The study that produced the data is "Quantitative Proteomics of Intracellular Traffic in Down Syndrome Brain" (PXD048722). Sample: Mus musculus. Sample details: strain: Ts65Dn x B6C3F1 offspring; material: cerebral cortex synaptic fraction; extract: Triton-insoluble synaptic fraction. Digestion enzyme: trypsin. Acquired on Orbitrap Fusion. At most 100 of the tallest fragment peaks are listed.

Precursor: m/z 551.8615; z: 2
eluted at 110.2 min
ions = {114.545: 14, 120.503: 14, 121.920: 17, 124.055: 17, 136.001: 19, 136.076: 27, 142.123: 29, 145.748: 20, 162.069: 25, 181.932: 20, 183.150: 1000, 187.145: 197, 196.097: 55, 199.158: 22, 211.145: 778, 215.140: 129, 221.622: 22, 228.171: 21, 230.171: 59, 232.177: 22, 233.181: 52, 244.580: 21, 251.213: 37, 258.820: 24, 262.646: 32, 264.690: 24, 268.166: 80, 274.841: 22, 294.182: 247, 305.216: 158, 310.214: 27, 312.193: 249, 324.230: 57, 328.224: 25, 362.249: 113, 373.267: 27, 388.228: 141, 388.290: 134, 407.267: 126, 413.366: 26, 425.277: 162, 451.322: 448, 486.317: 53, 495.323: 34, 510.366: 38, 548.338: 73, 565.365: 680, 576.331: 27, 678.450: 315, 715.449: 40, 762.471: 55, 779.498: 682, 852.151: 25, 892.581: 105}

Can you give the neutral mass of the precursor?
The neutral mass is 1101.708 Da, from (m/z − 1.00728) × 2.

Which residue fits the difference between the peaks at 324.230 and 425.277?
The match is threonine (T): gap 101.047, residue mass 101.048.

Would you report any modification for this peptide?
Yes, this peptide has a TMTpro tag on K7.

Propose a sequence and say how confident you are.
LPITLNK(+304.21) 90%; alternatively IPLTINK(+304.21) 5%
The I/L forms fit the peaks equally well.

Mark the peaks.
183.15: a2, 211.15: b2, 779.50: y4, 565.37: y2, 451.32: y1, 678.45: y3, 312.19: internal PIT, 294.18: internal PIT-H2O, 187.15: internal IT-CO, 425.28: b4, 305.22: tag ion, 215.14: internal IT, 407.27: b4-H2O, 892.58: y5, 548.34: y2-NH3, 324.23: b3, 762.47: y4-NH3, 486.32: y6-H2O^2, 495.32: y6^2, 310.21: internal ITL-H2O, 328.22: internal ITL